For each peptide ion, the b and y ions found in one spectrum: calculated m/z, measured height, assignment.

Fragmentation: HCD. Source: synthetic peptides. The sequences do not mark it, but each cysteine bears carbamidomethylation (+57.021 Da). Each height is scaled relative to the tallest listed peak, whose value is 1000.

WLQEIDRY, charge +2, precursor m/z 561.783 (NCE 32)
1. '182.081','20' y1
2. '300.171','180' b2
3. '338.182','260' y2
4. '412.201','20' y6++
5. '428.229','30' b3
6. '453.209','160' y3
7. '566.293','260' y4
8. '695.336','470' y5
9. '823.394','1000' y6
10. '936.479','390' y7

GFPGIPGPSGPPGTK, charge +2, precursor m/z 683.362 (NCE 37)
1. '147.113','10' y1
2. '205.097','20' b2
3. '302.150','20' b3
4. '359.171','110' b4
5. '370.701','80' y8++
6. '402.235','40' y4
7. '447.738','100' y10++
8. '472.255','40' b5
9. '499.287','280' y5
10. '556.309','150' y6
11. '643.341','40' y7
12. '740.394','190' y8
13. '797.415','180' y9
14. '894.468','1000' y10
15. '1007.552','10' y11
16. '1064.573','30' y12
17. '1161.626','10' y13

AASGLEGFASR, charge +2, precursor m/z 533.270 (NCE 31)
1. '143.081','320' b2
2. '175.119','40' y1
3. '230.114','110' b3
4. '262.151','70' y2
5. '287.135','80' b4
6. '333.188','130' y3
7. '390.206','60' y7++
8. '400.219','90' b5
9. '418.717','20' y8++
10. '462.233','100' y9++
11. '480.257','120' y4
12. '497.751','30' y10++
13. '529.262','30' b6
14. '537.278','900' y5
15. '666.321','1000' y6
16. '779.405','180' y7
17. '836.426','340' y8
18. '923.458','490' y9
19. '994.495','20' y10

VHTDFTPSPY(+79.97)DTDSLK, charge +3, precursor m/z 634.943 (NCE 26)
1. '147.113','60' y1
2. '237.135','60' b2
3. '338.182','10' b3
4. '347.229','30' y3
5. '351.166','10' b6++
6. '399.693','20' b7++
7. '443.209','20' b8++
8. '453.209','20' b4
9. '509.710','1000' y8++
10. '553.226','30' y9++
11. '600.278','70' b5
12. '601.753','330' y10++
13. '652.276','30' y11++
14. '678.330','10' y6
15. '701.325','260' b6
16. '885.410','130' b8
17. '921.360','30' y7
18. '1018.413','290' y8
19. '1105.445','50' y9
20. '1202.498','40' y10

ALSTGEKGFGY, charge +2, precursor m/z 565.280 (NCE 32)
1. '182.081','340' y1
2. '185.128','800' b2
3. '239.103','310' y2
4. '272.160','140' b3
5. '386.171','20' y3
6. '429.703','40' y8++
7. '571.287','440' y5
8. '700.330','130' y6
9. '744.389','50' b8
10. '757.352','680' y7
11. '858.399','360' y8
12. '891.457','50' b9
13. '945.431','1000' y9
14. '948.479','40' b10

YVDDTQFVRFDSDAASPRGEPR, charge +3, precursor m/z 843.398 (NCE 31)
1. '175.119','90' y1
2. '263.139','50' b2
3. '272.172','1000' y2
4. '356.198','10' y6++
5. '378.166','10' b3
6. '458.236','20' y4
7. '470.752','520' y9++
8. '528.265','10' y10++
9. '571.781','190' y11++
10. '629.295','10' y12++
11. '702.829','20' y13++
12. '1035.979','20' b18++
13. '1064.490','10' b19++
14. '1124.537','20' b9
15. '1129.011','530' b20++
16. '1133.528','20' y20++
17. '1177.538','10' b21++
18. '1386.632','60' b11
19. '1588.691','90' b13

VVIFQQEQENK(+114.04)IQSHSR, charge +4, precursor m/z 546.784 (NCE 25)
1. '175.119','50' y1
2. '199.144','690' b2
3. '262.151','20' y2
4. '312.228','100' b3
5. '399.210','40' y3
6. '485.265','60' y7++
7. '486.242','100' y4
8. '542.286','150' y8++
9. '575.947','280' y13+++
10. '606.808','140' y9++
11. '614.300','180' y5
12. '624.970','900' y14+++
13. '662.664','1000' y15+++
14. '670.837','230' y10++
15. '695.687','90' y16+++
16. '735.358','340' y11++
17. '799.388','530' y12++
18. '863.417','660' y13++
19. '936.951','370' y14++

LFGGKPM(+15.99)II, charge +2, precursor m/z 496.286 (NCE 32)
1. '132.102','110' y1
2. '245.186','60' y2
3. '261.160','210' b2
4. '439.744','60' y8++
5. '489.274','620' y4
6. '617.369','40' y5
7. '674.391','70' y6
8. '731.412','1000' y7
9. '747.386','130' b7
10. '860.470','20' b8
11. '878.480','360' y8

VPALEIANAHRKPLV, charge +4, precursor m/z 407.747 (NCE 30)
1. '118.086','20' y1
2. '197.128','140' b2
3. '231.170','20' y2
4. '268.166','180' b3
5. '328.223','110' y3
6. '335.870','30' y9+++
7. '375.243','100' y6++
8. '381.250','190' b4
9. '410.761','130' y7++
10. '454.273','30' y12+++
11. '456.318','30' y4
12. '467.783','400' y8++
13. '503.301','1000' y9++
14. '504.300','150' b14+++
15. '508.780','20' b10++
16. '510.292','380' b5
17. '559.843','280' y10++
18. '612.419','70' y5
19. '623.376','50' b6
20. '624.365','100' y11++
21. '680.907','110' y12++
22. '716.425','100' y13++
23. '749.478','80' y6
24. '820.515','50' y7
25. '934.558','30' y8
26. '1005.595','20' y9

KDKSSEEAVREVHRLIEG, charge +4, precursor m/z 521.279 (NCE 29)
1. '244.129','154' b2
2. '362.709','77' y6++
3. '402.690','77' b7++
4. '412.243','308' y7++
5. '426.914','77' y11+++
6. '459.256','154' b4
7. '469.928','154' y12+++
8. '551.289','77' b14+++
9. '587.351','154' y5
10. '588.983','77' b15+++
11. '604.349','231' y10++
12. '613.662','385' y16+++
13. '626.678','308' b16+++
14. '630.315','154' b11++
15. '639.867','615' y11++
16. '652.004','1000' y17+++
17. '669.692','385' b17+++
18. '704.389','692' y12++
19. '724.410','77' y6
20. '768.910','154' y13++
21. '812.426','154' y14++
22. '855.942','385' y15++

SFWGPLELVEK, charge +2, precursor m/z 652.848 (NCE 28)
1. '147.113','30' y1
2. '235.108','230' b2
3. '276.155','50' y2
4. '375.224','50' y3
5. '414.247','250' y7++
6. '421.187','110' b3
7. '442.758','20' y8++
8. '478.208','200' b4
9. '488.308','130' y4
10. '535.798','680' y9++
11. '609.332','50' y10++
12. '617.350','40' y5
13. '730.435','30' y6
14. '827.487','540' y7
15. '884.509','1000' y8
16. '1070.588','660' y9